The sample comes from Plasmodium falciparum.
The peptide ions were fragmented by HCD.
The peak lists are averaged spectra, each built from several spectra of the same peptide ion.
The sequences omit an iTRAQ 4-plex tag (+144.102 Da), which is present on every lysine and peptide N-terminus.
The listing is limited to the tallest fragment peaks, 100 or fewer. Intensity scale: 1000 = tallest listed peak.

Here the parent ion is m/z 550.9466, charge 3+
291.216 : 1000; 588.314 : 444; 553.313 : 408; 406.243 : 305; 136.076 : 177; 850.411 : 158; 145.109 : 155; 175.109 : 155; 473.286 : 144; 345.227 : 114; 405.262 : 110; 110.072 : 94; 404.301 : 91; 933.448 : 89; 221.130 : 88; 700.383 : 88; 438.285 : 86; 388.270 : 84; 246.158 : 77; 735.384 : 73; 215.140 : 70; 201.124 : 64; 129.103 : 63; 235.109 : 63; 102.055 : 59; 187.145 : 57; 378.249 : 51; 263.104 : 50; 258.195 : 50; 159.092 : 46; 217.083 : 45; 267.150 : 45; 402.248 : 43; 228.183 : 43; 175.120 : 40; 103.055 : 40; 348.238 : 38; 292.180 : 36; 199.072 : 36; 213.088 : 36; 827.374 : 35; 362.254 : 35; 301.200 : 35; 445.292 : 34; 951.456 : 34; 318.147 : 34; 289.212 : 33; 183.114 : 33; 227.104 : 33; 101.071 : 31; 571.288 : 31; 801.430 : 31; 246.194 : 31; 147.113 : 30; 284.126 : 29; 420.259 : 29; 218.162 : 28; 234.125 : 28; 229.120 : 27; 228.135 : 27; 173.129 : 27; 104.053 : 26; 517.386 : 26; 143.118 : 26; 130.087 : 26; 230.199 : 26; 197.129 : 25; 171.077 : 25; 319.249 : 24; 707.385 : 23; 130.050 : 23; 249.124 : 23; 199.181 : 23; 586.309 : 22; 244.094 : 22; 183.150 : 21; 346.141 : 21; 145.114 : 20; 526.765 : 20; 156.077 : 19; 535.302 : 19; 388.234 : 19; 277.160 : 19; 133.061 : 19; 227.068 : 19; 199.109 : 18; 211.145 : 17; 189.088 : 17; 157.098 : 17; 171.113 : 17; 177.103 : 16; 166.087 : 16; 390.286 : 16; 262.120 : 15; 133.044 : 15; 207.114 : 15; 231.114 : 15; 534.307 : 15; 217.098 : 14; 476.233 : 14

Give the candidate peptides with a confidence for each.
TVQDFDTFFDK
Confidence: 0.99
Close rivals: none

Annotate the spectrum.
291.22: y1; 406.24: y2; 553.31: y3; 277.16: y3++; 700.38: y4; 801.43: y5; 246.16: b1; 345.23: b2; 473.29: b3; 588.31: b4; 735.38: b5; 850.41: b6; 951.46: b7; 388.23: y2-H2O; 535.30: y3-H2O; 571.29: b4-NH3; 933.45: b7-H2O; 218.16: a1; 445.29: a3; 707.39: a5; 189.09: internal DT-CO; 199.07: internal DT-H2O; 217.08: internal DT; 221.13: internal TF-CO; 228.14: internal VQ; 231.11: internal TF-H2O; 235.11: internal DF-CO; 244.09: internal QD; 249.12: internal TF; 263.10: internal DF; 101.07: imm. Q; 145.11: cleaved tag